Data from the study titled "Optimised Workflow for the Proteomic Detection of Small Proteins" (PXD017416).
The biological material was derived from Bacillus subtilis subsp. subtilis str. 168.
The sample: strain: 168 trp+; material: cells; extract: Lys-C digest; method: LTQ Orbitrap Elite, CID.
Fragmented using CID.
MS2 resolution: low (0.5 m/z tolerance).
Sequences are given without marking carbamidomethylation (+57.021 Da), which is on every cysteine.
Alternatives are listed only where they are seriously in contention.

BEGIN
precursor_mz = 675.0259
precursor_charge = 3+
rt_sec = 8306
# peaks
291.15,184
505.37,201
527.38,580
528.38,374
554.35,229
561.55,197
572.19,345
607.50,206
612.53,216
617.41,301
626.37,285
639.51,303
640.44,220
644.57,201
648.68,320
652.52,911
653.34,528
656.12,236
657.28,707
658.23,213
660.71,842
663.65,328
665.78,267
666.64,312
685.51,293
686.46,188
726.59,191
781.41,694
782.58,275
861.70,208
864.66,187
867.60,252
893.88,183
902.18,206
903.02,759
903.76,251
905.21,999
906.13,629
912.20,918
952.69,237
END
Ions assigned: 291.15 [y3], 505.37 [y5], 527.38 [b10-H2O++], 554.35 [b5-H2O], 626.37 [y11++], 652.52 [y6], 685.51 [b6], 726.59 [y13++], 781.41 [y7], 782.58 [y7 iso1], 912.20 [y16++], 952.69 [y8]
Interpretation: TVEELISLDAK(carb)EFTLGSK (prob. 90%)
Molecular formula: C89H147N21O32 | Error: +1.9 ppm | Explained intensity: 33% | Backbone bonds with an ion: 9 of 17 | Source protein: Manganese-dependent inorganic pyrophosphatase (ppaC, P37487) | Order not shown by the fragments: T1-V2, E3-L5, L8-A10, T14-L15, G16-K18